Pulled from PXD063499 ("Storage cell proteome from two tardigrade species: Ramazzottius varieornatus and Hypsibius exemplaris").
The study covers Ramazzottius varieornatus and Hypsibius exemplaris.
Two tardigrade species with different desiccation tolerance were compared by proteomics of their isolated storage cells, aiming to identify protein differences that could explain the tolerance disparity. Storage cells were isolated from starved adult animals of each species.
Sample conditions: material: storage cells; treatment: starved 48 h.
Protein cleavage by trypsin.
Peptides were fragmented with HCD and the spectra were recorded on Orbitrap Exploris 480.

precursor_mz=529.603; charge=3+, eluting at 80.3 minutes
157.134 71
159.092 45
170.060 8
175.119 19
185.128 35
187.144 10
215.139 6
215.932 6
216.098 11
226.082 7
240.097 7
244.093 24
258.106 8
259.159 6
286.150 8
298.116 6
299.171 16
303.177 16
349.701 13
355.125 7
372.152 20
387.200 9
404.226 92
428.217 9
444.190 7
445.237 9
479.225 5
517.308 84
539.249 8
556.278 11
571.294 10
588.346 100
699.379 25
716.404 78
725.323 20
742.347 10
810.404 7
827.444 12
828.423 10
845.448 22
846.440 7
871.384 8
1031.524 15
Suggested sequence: ALNEQWEQAITQR (secure, 99%)
Formula: C68H107N21O23
Monoisotopic mass: 1585.7849 Da
Share of listed intensity explained: 94%
Source protein: Stathmin (RvY_18753-1, A0A1D1W6Z7)
Location: 220-232
Organism: Ramazzottius varieornatus
Measured neutral mass: 1585.787 Da
Peak assignments:
157.134	a2
159.092	imm W
175.119	y1
185.128	b2
187.144	int(IT-CO)
215.139	int(IT)
216.098	int(NE-CO)
226.082	int(NE-H2O)
240.097	int(EQ-H2O)
244.093	int(NE)
258.106	int(EQ)
259.159	y4++
286.150	y2-NH3
299.171	b3
303.177	y2
349.701	y6-H2O++
372.152	int(NEQ)
387.200	y3-NH3
404.226	y3
428.217	b4
444.190	int(EQW)
517.308	y4
539.249	b5-NH3
556.278	b5
571.294	y9-H2O++
588.346	y5
699.379	y6-NH3
716.404	y6
725.323	b6-NH3
742.347	b6
827.444	y7-H2O
828.423	y7-NH3
845.448	y7
871.384	b7
1031.524	y8